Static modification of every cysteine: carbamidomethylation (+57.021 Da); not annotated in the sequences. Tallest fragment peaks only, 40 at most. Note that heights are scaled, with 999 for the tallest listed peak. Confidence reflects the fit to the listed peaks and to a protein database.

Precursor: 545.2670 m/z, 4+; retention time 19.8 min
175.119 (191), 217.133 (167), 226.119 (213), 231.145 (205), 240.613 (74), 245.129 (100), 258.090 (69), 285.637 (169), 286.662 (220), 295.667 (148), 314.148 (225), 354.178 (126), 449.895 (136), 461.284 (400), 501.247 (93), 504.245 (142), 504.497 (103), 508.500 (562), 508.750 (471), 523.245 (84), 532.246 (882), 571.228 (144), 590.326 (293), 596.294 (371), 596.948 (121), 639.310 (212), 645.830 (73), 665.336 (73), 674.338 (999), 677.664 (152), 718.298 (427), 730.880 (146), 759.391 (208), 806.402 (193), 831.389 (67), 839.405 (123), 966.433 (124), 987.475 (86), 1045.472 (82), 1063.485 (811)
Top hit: FPQQCGIGVKPCSEEGTKR
Assignment confidence: confident
PTMs: only the fixed ones; Molecular formula: C91H148N28O30S2; Calculated monoisotopic mass: 2177.0358 Da; Cleavages seen: 14 of 18; Protein: Isocitrate dehydrogenase [NADP] (GPY51_01380, A0A6L9JME1)
Identified fragments:
175.119 191 y1
217.133 167 a2
226.119 213 int(PQ)
231.145 205 y4^2
240.613 74 ?
245.129 100 b2
258.090 69 int(PC)
285.637 169 ?
286.662 220 y5-H2O^2
295.667 148 y5^2
314.148 225 ?
354.178 126 int(PQQ)
449.895 136 y12^3
461.284 400 y4
501.247 93 b4
504.245 142 ?
504.497 103 ?
508.500 562 y18^4
508.750 471 y18^4 isotope
523.245 84 y9-H2O^2
532.246 882 y9^2
571.228 144 int(PQQCG)
590.326 293 y5
596.294 371 y10^2
596.948 121 ?
639.310 212 ?
645.830 73 y11^2
665.336 73 y12-H2O^2
674.338 999 y12^2
677.664 152 y18^3
718.298 427 b6
730.880 146 y13^2
759.391 208 y14^2
806.402 193 y7
831.389 67 b7
839.405 123 y15^2
966.433 124 y8
987.475 86 b9
1045.472 82 y9-H2O
1063.485 811 y9

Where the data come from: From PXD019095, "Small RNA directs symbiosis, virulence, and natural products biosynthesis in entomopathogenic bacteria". Biological source: Photorhabdus laumondii. The study examines how the Hfq-dependent small RNA ArcZ controls specialized metabolite production in entomopathogenic bacteria by base-pairing with the mRNA of the repressor HexA. Label-free proteomics of bacterial cell pellets was used alongside transcriptomics to describe the regulon. The peptides result from digestion with trypsin. Instrument = Q Exactive.